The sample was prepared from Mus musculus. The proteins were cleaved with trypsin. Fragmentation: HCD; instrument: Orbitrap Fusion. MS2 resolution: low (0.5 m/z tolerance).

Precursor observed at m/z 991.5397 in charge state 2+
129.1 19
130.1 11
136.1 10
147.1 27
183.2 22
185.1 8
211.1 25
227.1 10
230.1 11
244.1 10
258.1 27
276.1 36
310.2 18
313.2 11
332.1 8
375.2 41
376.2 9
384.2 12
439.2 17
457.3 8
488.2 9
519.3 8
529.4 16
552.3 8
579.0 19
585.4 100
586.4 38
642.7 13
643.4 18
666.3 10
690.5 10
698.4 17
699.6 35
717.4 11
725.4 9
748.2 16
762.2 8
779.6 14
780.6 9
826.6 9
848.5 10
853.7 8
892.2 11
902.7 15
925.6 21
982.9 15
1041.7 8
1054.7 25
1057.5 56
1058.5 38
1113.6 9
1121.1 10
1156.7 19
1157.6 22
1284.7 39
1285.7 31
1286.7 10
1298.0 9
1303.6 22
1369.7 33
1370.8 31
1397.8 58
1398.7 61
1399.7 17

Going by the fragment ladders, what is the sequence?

Precursor record: m/z 991.5397 | charge 2+ | neutral mass 1981.065 Da.

Starting from water plus a proton (19.018), the y series reads from the C-terminus:
y1 147.1: +128.1 = K/Q
y2 276.1: +129.0 = E
y3 375.2: +99.1 = V
y4 488.2: +113.0 = L/I
y5 585.4: +97.2 = P
y6 698.4: +113.0 = L/I
y7 826.6: +128.2 = K/Q
y8 925.6: +99.0 = V
Delta (MH+ - last y): 1056.5 = unidentified residues

With a proton (1.007) as the starting point, the b ladder from the N-terminus reads:
b2 244.1: +243.1 = possibly D + K/Q, or E + N, or G + W, or R + S
b4 519.3: +275.2 = possibly F + K/Q, or K/Q + M(+15.99)
b5 666.3: +147.0 = F
b6 779.6: +113.3 = L/I
b8 1057.5: +277.9 = possibly D + Y, or F + M, or M + M(+15.99)
b9 1156.7: +99.2 = V
b10 1284.7: +128.0 = K/Q
b11 1397.8: +113.1 = L/I

Reading, N- to C-terminus: [243.1 Da][275.2 Da]FL[277.9 Da]V(K/Q)LPLVE(K/Q) (unresolved stretches are given as masses). Any L could be I.

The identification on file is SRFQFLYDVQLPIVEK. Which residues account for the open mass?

243.1 = SR (calculated 243.133)
275.2 = FQ (calculated 275.127)
277.9 = YD (calculated 278.090)
The peptide's calculated mass is 1981.067 Da.

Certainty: very high, 99%
Fragment matches: 147.1 (y1+); 276.1 (y2+); 375.2 (y3+); 488.2 (y4+); 585.4 (y5+); 698.4 (y6+); 826.6 (y7+); 925.6 (y8+); 244.1 (b2+); 519.3 (b4+); 666.3 (b5+); 779.6 (b6+); 1057.5 (b8+); 529.4 (b8++); 1156.7 (b9+); 579.0 (b9++); 1284.7 (b10+); 1397.8 (b11+); 699.6 (b11++); 129.1 (y1-H2O+); 258.1 (y2-H2O+); 227.1 (b2-NH3+); 136.1 (Imm-Y); 376.2 (y3+ isotope); 586.4 (y5+ isotope); 780.6 (b6+ isotope); 1058.5 (b8+ isotope); 1285.7 (b10+ isotope); 1398.7 (b11+ isotope)